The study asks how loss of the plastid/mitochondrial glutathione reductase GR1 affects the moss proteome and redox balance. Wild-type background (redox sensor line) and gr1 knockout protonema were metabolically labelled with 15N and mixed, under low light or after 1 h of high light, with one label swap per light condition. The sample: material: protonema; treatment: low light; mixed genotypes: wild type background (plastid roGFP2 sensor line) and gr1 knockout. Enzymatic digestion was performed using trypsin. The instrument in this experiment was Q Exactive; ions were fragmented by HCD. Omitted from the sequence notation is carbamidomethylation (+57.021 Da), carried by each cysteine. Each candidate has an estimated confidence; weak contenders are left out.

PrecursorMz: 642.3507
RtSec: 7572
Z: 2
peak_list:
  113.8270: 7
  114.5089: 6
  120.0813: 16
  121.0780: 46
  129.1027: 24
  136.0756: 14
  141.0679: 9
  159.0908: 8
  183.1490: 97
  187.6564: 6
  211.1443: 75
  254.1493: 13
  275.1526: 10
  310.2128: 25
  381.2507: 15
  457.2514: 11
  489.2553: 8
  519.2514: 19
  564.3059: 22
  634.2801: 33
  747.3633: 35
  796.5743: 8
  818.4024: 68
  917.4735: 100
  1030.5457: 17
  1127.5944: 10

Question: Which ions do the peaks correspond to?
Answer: y5 (519.25), y6 +D (634.28), y7 +L (747.36), y8 +A (818.40), y9 +V (917.47), y10 +I (1030.55), y11 +P (1127.59), y11^2+ (564.31), b3 +GVP (254.15), a2 (129.10), internal-PI-CO (183.15), internal-PI (211.14), internal-VPI (310.21), internal-PIVA (381.25)

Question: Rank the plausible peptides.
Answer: GVPIVALDESAGR
Estimated confidence: very strong